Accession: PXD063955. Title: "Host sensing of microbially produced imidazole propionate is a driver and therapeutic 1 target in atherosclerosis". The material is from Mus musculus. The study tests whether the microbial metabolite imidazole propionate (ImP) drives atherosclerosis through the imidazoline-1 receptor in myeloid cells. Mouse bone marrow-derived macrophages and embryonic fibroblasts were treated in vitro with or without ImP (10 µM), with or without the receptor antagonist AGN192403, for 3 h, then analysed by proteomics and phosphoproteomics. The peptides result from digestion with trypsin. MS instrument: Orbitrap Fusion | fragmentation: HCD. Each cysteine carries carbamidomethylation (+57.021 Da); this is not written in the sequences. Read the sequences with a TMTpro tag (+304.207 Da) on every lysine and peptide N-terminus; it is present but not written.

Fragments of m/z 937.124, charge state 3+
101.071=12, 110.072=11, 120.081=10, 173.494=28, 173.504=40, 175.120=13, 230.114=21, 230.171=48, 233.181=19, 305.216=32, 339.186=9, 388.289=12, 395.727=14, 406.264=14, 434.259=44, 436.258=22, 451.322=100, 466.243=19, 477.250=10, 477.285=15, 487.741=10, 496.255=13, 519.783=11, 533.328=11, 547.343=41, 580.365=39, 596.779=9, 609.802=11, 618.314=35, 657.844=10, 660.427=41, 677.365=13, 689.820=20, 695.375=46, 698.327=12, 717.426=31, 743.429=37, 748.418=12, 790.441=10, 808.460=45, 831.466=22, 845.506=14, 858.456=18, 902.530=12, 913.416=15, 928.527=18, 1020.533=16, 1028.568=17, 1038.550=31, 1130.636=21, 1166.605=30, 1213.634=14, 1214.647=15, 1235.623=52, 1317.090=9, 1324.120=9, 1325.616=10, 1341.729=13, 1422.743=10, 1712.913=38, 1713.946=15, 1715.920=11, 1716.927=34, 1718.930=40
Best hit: MTGTLETQFTCPFCNHEK, almost certain
Modifications: only the fixed ones
Elemental formula: C109[13C]14H191N27[15N]4O37S3
Monoisotopic mass: 2808.3530 Da
Intensity explained: 45%
Backbone bonds with an ion: 12 of 17
Source protein: Transcription elongation factor 1 homolog (Elof1, P60003)
Position in protein: 16-33
Observed mass: 2808.350 Da
Fragment assignments: 101.071 -> Imm-Q | 110.072 -> Imm-H | 120.081 -> Imm-F | 230.114 -> int(TQ) | 305.216 -> intact tag | 436.258 -> b_1 | 451.322 -> y_1 | 487.741 -> y_5-NH3++ | 496.255 -> y_5++ | 580.365 -> y_2 | 609.802 -> y_7-NH3++ | 618.314 -> y_7++ | 677.365 -> b_4-H2O | 689.820 -> y_8-NH3++ | 695.375 -> b_4 | 698.327 -> y_8++ | 717.426 -> y_3 | 790.441 -> b_5-H2O | 808.460 -> b_5 | 831.466 -> y_4 | 1020.533 -> b_7-H2O | 1038.550 -> b_7 | 1166.605 -> b_8 | 1235.623 -> y_7
Further peaks fit a co-eluting peptide: ELLGQGIDYEK [z=2] - 547.343 -> b_2 | 660.427 -> b_3 | 743.429 -> y_3 | 845.506 -> b_5 | 858.456 -> y_4 | 902.530 -> b_6 | 1028.568 -> y_6 | 1130.636 -> b_8 | 1422.743 -> b_10